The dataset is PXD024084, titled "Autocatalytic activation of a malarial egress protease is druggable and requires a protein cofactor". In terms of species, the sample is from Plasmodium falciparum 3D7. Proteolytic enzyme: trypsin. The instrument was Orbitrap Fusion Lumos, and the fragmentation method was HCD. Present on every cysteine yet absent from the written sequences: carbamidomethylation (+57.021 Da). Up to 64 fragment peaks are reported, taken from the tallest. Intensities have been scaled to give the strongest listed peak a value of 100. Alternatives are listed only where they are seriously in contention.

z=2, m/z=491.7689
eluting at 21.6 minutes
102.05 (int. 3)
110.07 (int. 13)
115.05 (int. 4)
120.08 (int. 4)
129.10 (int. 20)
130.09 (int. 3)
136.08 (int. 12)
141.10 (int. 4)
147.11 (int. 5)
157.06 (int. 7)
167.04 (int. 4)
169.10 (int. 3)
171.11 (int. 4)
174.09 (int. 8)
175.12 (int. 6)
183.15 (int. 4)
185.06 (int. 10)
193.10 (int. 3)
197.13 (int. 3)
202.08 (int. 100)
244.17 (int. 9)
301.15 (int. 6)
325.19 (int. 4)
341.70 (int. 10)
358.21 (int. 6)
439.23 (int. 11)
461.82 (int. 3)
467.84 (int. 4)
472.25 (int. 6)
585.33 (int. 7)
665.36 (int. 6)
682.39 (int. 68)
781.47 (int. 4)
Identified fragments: 129.10: y1-H2O, 130.09: y1-NH3, 147.11: y1, 174.09: a2, 185.06: b2-NH3, 197.13: int. VP, 202.08: b2, 244.17: y2, 301.15: b3, 341.70: y6^2, 358.21: y3, 439.23: int. PLNN, 472.25: y4, 585.33: y5, 665.36: y6-NH3, 682.39: y6, 781.47: y7
Possible peptides:
1. SNVPLNNPK - confident
Chemical formula: C42H71N13O14
Mass error: -1.1 ppm
Matched intensity: 78%
Protein: High molecular weight rhoptry protein 2 (RhopH2, C0H571)
Measured neutral mass: 981.523 Da